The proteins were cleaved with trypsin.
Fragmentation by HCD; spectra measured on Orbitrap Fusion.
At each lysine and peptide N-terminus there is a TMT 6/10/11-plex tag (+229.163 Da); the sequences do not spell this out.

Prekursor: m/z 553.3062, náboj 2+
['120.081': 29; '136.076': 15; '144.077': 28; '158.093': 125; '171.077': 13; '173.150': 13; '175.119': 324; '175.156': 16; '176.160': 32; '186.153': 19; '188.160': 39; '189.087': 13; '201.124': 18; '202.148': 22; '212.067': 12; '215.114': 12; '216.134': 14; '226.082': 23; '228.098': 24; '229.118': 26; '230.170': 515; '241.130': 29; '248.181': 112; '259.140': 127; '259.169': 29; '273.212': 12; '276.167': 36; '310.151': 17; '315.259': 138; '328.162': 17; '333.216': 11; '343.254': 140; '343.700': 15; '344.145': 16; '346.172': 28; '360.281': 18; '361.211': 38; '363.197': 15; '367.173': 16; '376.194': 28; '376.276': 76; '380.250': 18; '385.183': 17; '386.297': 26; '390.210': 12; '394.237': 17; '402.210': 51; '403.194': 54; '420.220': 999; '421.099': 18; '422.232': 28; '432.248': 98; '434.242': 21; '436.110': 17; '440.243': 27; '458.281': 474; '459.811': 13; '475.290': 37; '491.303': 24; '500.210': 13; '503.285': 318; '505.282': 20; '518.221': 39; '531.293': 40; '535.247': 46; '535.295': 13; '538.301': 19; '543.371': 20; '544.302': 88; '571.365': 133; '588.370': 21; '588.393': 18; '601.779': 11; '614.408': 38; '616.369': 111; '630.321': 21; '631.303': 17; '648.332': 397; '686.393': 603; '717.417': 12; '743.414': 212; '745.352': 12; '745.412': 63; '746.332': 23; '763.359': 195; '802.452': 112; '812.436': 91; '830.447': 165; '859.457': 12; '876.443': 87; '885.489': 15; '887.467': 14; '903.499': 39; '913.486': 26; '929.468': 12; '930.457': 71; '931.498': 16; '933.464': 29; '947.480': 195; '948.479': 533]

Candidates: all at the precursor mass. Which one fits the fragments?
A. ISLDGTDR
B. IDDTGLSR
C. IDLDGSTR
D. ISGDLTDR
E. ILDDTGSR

C
Count of matched b and y ions: 5 for A, 7 for B, 14 for C, 5 for D and 8 for E.

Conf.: 0.99
Identified fragments:
* 158.093 = y1-NH3
* 171.077 = internal ST-H2O
* 175.119 = y1
* 189.087 = internal ST
* 201.124 = internal DL-CO
* 229.118 = internal DL
* 230.170 = cleaved tag
* 259.140 = y2-NH3
* 276.167 = y2
* 315.259 = a1
* 343.254 = b1
* 344.145 = internal DLD
* 346.172 = y3-NH3
* 363.197 = y3
* 402.210 = y4-H2O
* 403.194 = y4-NH3
* 420.220 = y4
* 458.281 = b2
* 518.221 = y5-NH3
* 535.247 = y5
* 543.371 = a3
* 544.302 = p-H2O^2+
* 571.365 = b3
* 630.321 = y6-H2O
* 631.303 = y6-NH3
* 648.332 = y6
* 686.393 = b4
* 743.414 = b5
* 745.352 = y7-H2O
* 746.332 = y7-NH3
* 763.359 = y7
* 802.452 = a6
* 812.436 = b6-H2O
* 830.447 = b6
* 903.499 = a7
* 913.486 = b7-H2O
* 931.498 = b7